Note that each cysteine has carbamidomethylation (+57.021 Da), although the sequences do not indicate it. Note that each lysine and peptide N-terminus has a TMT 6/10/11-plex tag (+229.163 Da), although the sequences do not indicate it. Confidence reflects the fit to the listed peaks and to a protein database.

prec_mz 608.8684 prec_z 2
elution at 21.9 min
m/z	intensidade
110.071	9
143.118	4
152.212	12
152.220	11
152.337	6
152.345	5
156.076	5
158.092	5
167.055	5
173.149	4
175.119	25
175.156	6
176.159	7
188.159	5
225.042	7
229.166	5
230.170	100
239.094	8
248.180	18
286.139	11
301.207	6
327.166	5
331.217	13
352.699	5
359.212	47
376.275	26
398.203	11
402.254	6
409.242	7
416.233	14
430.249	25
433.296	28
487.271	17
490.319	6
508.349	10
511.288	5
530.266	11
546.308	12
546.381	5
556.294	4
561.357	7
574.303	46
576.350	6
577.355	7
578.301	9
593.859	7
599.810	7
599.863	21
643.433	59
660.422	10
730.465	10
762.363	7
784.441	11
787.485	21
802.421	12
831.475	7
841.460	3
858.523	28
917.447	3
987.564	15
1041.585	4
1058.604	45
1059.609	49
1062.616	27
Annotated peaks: whole tag = 230.170; a(1) = 331.217; b(1) = 359.212; y(1) = 376.275; a(2) = 402.254; b(2) = 430.249; y(2) = 433.296; b(3) = 487.271; a(4) = 546.308; y(3) = 546.381; b(4)-H2O = 556.294; b(4) = 574.303; precursor-H2O++ = 599.863; y(4) = 643.433; y(5) = 730.465; b(6) = 784.441; y(6) = 787.485; b(7) = 841.460; y(7) = 858.523
Suggested sequence: EAGSPLGK
Assignment confidence: very strong
Alternatives: -
Modifications: only the fixed ones; Molecular formula: C48[13C]8H95N11[15N]2O16; Mass error: -0.5 ppm; Bond coverage: 7 of 7; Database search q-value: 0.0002; Precursor neutral mass: 1215.722 Da; Residues the ladder does not order: none

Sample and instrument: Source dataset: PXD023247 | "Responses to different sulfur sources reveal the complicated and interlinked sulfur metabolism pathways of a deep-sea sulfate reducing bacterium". Material from Oceanidesulfovibrio marinus was analysed. For digestion, trypsin was used. Acquired on Q Exactive Plus with HCD.